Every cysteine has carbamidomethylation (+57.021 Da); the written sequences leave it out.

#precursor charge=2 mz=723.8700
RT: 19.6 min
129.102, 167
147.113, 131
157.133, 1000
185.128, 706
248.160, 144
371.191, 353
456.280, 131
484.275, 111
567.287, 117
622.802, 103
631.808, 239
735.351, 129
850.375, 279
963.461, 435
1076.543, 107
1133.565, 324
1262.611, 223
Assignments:
- y1, 147.113
- y2, 248.160
- y6, 735.351
- y7, 850.375
- y8, 963.461
- y9, 1076.543
- y10, 1133.565
- y10²⁺, 567.287
- y11, 1262.611
- y11²⁺, 631.808
- b2, 185.128
- b4, 371.191
- b5, 484.275
- y1-H2O, 129.102
- y11-H2O²⁺, 622.802
- a2, 157.133
- a5, 456.280
Peptide call: AIEGILDDKDETK
Reliability: very strong
Modifications: none
Chemical formula: C61H103N15O25
Mass error: +0.3 ppm
Intensity explained: 100%
Cleavages seen: 8 of 12
Order taken from the database: A1-I2, D8-E11

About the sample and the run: Sample conditions: material: biological traces on historical clothing; extract: SDS-PAGE single band, trypsin digest. The peptides result from digestion with trypsin. The instrument was Orbitrap Astral.